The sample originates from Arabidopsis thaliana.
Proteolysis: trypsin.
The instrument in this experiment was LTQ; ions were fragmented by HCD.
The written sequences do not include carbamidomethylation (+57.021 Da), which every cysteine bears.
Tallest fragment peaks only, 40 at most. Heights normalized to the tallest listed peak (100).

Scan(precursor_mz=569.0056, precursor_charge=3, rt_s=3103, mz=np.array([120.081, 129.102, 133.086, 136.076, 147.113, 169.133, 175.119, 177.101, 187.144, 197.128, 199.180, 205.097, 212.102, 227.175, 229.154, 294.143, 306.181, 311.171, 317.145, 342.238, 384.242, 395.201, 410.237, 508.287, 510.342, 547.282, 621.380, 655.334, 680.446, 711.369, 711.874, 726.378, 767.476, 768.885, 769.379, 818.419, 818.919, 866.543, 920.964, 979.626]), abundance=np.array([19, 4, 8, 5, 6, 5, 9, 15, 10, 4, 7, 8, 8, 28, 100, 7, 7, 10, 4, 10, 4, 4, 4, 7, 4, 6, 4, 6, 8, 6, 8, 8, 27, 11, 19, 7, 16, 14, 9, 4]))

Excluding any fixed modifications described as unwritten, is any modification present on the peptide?
No, none to report.

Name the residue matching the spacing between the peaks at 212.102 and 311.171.
Subtraction gives 99.069, which matches the residue mass of valine (V) (99.068).

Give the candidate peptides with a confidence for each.
NPVVSSAALVSGLHLLK
Match probability: 99%
Next best: none close

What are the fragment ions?
129.10 y1-H2O+ | 147.11 y1+ | 187.14 y3++ | 212.10 b2+ | 294.14 b3-NH3+ | 311.17 b3+ | 317.15 internal SSAA | 384.24 y7++ | 395.20 internal SGLH | 410.24 b4+ | 510.34 y4+ | 655.33 b7+ | 680.45 y6+ | 726.38 b8+ | 767.48 y7+ | 866.54 y8+ | 979.63 y9+

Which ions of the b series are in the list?
b2, b3, b4, b7 and b8.